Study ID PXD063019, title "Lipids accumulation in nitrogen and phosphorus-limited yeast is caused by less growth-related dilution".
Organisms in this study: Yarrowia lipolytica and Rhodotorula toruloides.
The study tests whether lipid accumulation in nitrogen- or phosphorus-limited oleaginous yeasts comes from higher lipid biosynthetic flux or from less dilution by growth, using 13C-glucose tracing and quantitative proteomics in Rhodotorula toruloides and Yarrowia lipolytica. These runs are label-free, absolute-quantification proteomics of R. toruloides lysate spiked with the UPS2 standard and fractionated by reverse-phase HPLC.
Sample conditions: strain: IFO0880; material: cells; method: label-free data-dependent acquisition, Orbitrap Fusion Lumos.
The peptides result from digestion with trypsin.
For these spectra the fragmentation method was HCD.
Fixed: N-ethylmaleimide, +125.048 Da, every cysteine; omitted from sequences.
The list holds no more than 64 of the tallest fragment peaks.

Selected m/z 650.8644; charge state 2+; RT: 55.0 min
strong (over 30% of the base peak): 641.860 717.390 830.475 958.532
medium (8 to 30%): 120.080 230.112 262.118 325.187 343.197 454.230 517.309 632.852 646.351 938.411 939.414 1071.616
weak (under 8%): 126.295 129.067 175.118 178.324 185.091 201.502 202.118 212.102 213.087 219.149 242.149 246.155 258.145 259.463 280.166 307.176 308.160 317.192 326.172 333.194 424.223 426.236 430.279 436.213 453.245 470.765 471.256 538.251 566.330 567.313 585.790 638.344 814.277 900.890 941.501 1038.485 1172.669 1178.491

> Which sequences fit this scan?
QTLQLAESIAAR, 99%

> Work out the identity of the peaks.
175.12 y1; 246.16 y2; 317.19 y3; 430.28 y4; 517.31 y5; 646.35 y6; 717.39 y7; 830.48 y8; 958.53 y9; 1071.62 y10; 1172.67 y11; 230.11 b2; 343.20 b3; 471.26 b4; 941.50 y9-NH3; 470.77 y9-H2O²⁺; 212.10 b2-H2O; 213.09 b2-NH3; 325.19 b3-H2O; 326.17 b3-NH3; 453.25 b4-H2O; 454.23 b4-NH3; 566.33 b5-H2O; 567.31 b5-NH3; 638.34 b6-NH3; 202.12 a2; 641.86 p-H2O²⁺; 242.15 int LQ